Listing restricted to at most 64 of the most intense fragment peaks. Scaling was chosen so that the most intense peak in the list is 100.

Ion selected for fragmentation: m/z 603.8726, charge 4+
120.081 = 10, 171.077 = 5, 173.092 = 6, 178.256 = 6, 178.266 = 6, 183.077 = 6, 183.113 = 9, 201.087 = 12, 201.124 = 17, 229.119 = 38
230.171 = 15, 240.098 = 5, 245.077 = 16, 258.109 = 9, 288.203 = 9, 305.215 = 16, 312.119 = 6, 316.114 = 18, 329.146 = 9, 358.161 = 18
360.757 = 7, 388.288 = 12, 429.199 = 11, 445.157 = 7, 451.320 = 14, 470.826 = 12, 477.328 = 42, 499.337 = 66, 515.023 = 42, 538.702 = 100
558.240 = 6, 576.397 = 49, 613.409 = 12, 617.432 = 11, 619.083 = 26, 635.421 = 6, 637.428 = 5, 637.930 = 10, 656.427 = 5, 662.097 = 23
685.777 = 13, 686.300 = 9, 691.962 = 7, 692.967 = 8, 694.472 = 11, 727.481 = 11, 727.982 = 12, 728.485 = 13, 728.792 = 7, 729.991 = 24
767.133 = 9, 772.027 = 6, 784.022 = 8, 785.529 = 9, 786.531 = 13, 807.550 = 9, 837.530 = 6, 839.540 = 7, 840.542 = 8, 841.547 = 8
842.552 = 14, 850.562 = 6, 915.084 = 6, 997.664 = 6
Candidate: LDEAEQLALK[TMTpro]GGK[TMTpro]K[TMTpro]
Reliability: uncertain, 50%
Other possibilities: LDEAEQIALK[TMTpro]GGK[TMTpro]K[TMTpro] - uncertain, 50%
Mass alone cannot separate the I and L versions.
Peaks accounted for, taking the likeliest candidate:
- 173.092: int(EA-CO)
- 183.077: int(EA-H2O)
- 201.087: int(EA)
- 201.124: a2
- 229.119: b2
- 240.098: int(EQ-H2O)
- 245.077: int(DE)
- 258.109: int(EQ)
- 305.215: tag ion
- 316.114: int(DEA)
- 329.146: int(AEQ)
- 358.161: b3
- 429.199: b4
- 445.157: int(DEAE)
- 451.320: y1
- 470.826: y3++
- 477.328: y5+++
- 499.337: y4++
- 515.023: y6+++
- 538.702: y7+++
- 558.240: b5
- 576.397: y8+++
- 617.432: int(ALK[TMTpro])
- 619.083: y9+++
- 662.097: y10+++
- 685.777: y11+++
- 686.300: b6
- 728.792: y12+++
- 767.133: y13+++
- 772.027: y6++
- 807.550: y7++
- 997.664: y4

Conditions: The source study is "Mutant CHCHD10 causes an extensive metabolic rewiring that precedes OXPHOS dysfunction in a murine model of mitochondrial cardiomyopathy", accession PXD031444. Species of origin: Mus musculus. Experimental condition: material: heart. The proteins had been digested by trypsin. Fragmentation by HCD; spectra measured on Orbitrap Fusion Lumos.